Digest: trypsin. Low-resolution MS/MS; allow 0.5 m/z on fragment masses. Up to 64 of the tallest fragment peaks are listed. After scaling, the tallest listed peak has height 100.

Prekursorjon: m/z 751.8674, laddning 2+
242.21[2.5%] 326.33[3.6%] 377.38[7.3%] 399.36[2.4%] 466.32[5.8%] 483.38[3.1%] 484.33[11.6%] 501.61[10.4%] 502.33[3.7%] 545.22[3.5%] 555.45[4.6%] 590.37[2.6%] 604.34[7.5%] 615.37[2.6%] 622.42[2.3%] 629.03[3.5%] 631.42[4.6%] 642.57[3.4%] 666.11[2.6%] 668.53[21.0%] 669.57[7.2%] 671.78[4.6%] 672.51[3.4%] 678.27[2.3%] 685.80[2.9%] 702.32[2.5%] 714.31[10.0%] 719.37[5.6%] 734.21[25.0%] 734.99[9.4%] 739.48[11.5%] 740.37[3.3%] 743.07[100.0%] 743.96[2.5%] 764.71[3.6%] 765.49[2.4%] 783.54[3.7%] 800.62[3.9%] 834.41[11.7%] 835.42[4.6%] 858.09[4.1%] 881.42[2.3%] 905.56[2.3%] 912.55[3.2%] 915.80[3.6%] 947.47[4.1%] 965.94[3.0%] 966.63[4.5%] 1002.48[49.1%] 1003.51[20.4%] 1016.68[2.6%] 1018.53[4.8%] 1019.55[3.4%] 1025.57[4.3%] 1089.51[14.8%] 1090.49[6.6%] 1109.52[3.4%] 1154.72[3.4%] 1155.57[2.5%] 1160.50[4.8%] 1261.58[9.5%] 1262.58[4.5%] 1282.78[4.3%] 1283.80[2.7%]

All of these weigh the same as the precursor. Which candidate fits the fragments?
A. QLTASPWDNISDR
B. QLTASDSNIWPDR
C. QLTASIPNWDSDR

A

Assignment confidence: very high
Peak labels:
242.21  b2
326.33  b3-NH3
483.38  b5-H2O
484.33  b5-NH3
501.61  y8++
604.34  y5
631.42  y11++
702.32  y6-NH3
719.37  y6
743.07  parent-H2O++
881.42  b8-H2O
905.56  y7
1002.48  y8
1003.51  y8 M+1
1089.51  y9
1090.49  y9 M+1
1109.52  b10-NH3
1160.50  y10
1261.58  y11
1262.58  y11 M+1